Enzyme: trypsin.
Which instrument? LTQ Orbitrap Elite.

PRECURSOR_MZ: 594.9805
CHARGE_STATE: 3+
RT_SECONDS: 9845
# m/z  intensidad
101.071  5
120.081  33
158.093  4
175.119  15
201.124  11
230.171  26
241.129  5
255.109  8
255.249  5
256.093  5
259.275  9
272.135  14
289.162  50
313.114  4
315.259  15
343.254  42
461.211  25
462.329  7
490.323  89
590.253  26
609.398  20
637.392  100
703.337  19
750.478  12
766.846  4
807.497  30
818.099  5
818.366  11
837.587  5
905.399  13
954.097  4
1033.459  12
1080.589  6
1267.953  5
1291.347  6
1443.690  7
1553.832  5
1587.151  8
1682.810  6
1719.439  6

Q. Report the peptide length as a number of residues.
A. It contains 14 residues.

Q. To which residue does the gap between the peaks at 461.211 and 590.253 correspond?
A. The spacing comes out at 129.042. That corresponds to glutamate (E), residue mass 129.043.

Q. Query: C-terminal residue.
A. Arginine (R)

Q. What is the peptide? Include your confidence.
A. [TMT6plex]-IFFIGASDLEGDNR
Estimated probability: 99%

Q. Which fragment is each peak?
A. immonium F = 120.081; y1-NH3 = 158.093; y1 = 175.119; cleaved tag = 230.171; y2-NH3 = 272.135; y2 = 289.162; a1 = 315.259; b1 = 343.254; y4 = 461.211; a2 = 462.329; b2 = 490.323; y5 = 590.253; a3 = 609.398; b3 = 637.392; y6 = 703.337; b4 = 750.478; b5 = 807.497; y7 = 818.366; y8 = 905.399; y10 = 1033.459; b8 = 1080.589

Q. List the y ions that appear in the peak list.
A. y1, y2, y4, y5, y6, y7, y8 and y10.

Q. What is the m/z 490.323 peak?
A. The m/z 490.323 peak is b2, meaning the first 2 residues (IF), charge 1+.